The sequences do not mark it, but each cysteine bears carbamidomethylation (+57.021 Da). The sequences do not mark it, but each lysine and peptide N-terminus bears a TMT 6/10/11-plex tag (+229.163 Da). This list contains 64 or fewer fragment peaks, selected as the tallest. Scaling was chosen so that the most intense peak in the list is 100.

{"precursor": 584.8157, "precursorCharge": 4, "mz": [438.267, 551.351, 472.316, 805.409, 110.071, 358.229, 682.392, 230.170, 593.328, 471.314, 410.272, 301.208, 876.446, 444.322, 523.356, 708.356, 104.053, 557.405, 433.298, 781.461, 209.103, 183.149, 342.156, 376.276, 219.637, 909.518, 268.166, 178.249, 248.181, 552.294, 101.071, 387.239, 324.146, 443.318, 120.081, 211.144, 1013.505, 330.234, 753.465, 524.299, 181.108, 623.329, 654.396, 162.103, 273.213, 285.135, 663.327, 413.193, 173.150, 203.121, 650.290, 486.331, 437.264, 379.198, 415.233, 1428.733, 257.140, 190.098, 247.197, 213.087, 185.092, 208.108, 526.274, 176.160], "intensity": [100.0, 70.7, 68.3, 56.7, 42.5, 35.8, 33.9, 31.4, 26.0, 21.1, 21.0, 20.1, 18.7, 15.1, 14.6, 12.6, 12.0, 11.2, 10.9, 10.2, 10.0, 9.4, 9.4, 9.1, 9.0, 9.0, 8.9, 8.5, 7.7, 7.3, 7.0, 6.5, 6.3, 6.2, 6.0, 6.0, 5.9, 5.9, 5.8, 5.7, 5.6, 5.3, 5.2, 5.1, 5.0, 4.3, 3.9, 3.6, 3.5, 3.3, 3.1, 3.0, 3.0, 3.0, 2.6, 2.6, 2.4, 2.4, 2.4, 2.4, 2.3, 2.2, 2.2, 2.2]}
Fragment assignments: y1 +K = 376.276 | y2 +G = 433.298 | y3 +C = 593.328 | y4 +D = 708.356 | y5 +P = 805.409 | y6 +A = 876.446 | y7 +H = 1013.505 | y13^3+ = 552.294 | b1 +A = 301.208 | b2 +H = 438.267 | b2^2+ = 219.637 | b3 +L = 551.351 | b4 +M = 682.392 | b5 +V = 781.461 | b6 +Q = 909.518 | a1 = 273.213 | a2 = 410.272 | a3 = 523.356 | a4 = 654.396 | a5 = 753.465 | int. HA-CO = 181.108 | int. PL-CO = 183.149 | int. PD-CO = 185.092 | int. HA = 209.103 | int. PL = 211.144 | int. PD = 213.087 | int. FH-CO = 257.140 | int. PLG = 268.166 | int. FH = 285.135 | int. GFH = 342.156 | int. GFHA = 413.193 | int. PLGF = 415.233 | int. PLGFHA = 623.329 | immonium Q = 101.071 | immonium M = 104.053 | immonium H = 110.071 | immonium F = 120.081 | intact tag = 230.170
Possible peptides:
- AHLMVQPLGFHAPDCGK, very high
Modifications: only the fixed ones | Calculated monoisotopic mass: 2335.2335 Da | Precursor mass error: +0.1 ppm | Cleavages seen: 13 of 16 | Protein's organism: Homo sapiens | Measured neutral mass: 2335.234 Da | Order taken from the database: P7-F10

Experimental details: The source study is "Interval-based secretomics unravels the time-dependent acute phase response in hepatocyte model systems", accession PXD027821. The analysed material came from Homo sapiens. The study measures time-resolved protein secretion of the hepatocyte cell lines HepG2 and HepaRG after acute-phase stimulation with IL1b or IL6, using short serum-free collection windows over several days. It also tests ADAM and matrix metalloprotease inhibitors, such as TAPI-0, for their effect on cell surface shedding. Samples were multiplexed with TMT labels. Experimental condition: material: secretome (cell culture supernatant). Peptides were generated by digestion with trypsin. Spectra were acquired on Q Exactive.